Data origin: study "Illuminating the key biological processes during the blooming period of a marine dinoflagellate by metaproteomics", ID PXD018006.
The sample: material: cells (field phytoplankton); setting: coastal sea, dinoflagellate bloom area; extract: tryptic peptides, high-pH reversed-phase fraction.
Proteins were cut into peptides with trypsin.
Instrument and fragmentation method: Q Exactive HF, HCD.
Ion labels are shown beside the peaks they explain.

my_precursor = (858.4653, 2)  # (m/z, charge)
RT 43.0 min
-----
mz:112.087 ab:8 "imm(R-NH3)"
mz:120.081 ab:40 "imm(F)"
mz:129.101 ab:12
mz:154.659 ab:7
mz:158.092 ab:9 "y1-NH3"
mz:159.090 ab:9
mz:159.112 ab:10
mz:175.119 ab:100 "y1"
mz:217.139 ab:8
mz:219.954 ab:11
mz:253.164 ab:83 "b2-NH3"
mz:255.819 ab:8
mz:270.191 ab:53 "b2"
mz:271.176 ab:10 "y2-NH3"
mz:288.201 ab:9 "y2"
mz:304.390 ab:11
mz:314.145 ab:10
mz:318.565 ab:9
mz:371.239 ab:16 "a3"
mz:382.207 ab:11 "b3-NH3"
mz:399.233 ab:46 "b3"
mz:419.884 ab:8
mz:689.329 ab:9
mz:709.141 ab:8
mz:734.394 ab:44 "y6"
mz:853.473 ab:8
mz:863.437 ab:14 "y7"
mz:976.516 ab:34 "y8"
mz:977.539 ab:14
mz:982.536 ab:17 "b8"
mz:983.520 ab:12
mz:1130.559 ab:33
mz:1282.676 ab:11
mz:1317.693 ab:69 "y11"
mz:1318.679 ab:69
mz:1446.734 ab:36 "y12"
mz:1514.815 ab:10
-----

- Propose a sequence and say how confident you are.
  {"IREPMILEANNFLR": 0.99}

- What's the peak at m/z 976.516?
  That's y8 at m/z 976.516, in other words the last 8 residues (LEANNFLR), charge 1+.

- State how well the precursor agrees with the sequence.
  The calculated m/z equals 858.4667; accordingly, the error equals -1.6 ppm.

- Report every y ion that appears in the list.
  y1, y2, y6, y7, y8, y11 and y12.